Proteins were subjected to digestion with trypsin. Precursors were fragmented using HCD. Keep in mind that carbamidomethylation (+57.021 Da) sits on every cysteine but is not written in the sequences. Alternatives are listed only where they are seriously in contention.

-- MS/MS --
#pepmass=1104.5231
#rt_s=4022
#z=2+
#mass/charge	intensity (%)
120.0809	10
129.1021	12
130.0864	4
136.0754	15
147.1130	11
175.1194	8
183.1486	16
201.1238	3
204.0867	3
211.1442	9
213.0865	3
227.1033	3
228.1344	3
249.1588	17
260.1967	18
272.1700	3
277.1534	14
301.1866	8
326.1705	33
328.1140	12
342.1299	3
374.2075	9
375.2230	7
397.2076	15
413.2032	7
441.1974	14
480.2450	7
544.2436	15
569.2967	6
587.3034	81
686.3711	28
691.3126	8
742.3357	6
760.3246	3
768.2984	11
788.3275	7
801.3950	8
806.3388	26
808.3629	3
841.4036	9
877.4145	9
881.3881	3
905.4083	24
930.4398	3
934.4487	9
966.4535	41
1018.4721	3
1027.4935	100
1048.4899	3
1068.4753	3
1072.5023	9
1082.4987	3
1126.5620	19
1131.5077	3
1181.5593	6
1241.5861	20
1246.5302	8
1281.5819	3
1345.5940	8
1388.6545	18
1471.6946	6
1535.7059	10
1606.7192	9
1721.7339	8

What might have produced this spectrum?
1) IYPLDAM(ox)FDVPEDVPDDIK	99%

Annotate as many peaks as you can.
  147.1130 y1
  260.1967 y2
  375.2230 y3
  587.3034 y5
  686.3711 y6
  801.3950 y7
  930.4398 y8
  1027.4935 y9
  1126.5620 y10
  1241.5861 y11
  1388.6545 y12
  1535.7059 y13
  1606.7192 y14
  1721.7339 y15
  966.4535 y17^2
  277.1534 b2
  374.2075 b3
  1082.4987 b9
  1181.5593 b10
  129.1021 y1-H2O
  130.0864 y1-NH3
  569.2967 y5-H2O
  1471.6946 y13-CH4SO
  934.4487 y17-CH4SO^2
  249.1588 a2
  183.1486 internal PL-CO
  211.1442 internal PL
  213.0865 internal PD
  227.1033 internal PE
  326.1705 internal PLD
  328.1140 internal PDD
  342.1299 internal PED
  397.2076 internal PLDA
  441.1974 internal DVPE
  544.2436 internal PLDAM(ox)
  691.3126 internal PLDAM(ox)F
  120.0809 immonium F
  136.0754 immonium Y

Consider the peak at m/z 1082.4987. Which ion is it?
m/z 1082.4987 is b9: the first 9 residues (IYPLDAMFD), charge 1+.

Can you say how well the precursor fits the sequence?
Computed m/z 1104.5245, giving -1.2 ppm error.

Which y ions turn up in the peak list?
y1, y2, y3, y5, y6, y7, y8, y9, y10, y11, y12, y13, y14, y15 and y17.